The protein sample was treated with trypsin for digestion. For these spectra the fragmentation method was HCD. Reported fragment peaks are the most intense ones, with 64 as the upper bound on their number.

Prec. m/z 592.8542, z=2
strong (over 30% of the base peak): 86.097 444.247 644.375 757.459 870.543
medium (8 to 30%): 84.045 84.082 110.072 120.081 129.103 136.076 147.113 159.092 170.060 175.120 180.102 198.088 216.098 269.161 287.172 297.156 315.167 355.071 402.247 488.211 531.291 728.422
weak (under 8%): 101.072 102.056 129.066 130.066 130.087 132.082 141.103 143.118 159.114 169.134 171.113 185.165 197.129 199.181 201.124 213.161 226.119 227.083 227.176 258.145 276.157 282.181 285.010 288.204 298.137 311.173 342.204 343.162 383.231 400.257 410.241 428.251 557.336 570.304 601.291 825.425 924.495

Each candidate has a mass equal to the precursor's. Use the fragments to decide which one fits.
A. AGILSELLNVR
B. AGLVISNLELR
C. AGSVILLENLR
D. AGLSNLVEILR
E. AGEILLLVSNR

Choice C (AGSVILLENLR). b and y ions matched to peaks: 3 for A, 5 for B, 12 for C, 4 for D and 3 for E.

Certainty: 0.99
Explained peaks: 84.05 [E-H2O immonium]; 86.10 [L/I immonium]; 101.07 [a2]; 102.06 [E immonium]; 129.07 [b2]; 175.12 [y1]; 185.17 [internal VI-CO]; 198.09 [b3-H2O]; 199.18 [internal IL-CO]; 213.16 [internal VI]; 216.10 [b3]; 227.18 [internal IL]; 287.17 [a4]; 288.20 [y2]; 297.16 [b4-H2O]; 315.17 [b4]; 400.26 [a5]; 402.25 [y3]; 410.24 [b5-H2O]; 428.25 [b5]; 531.29 [y4]; 557.34 [y10(2+)]; 644.38 [y5]; 757.46 [y6]; 870.54 [y7]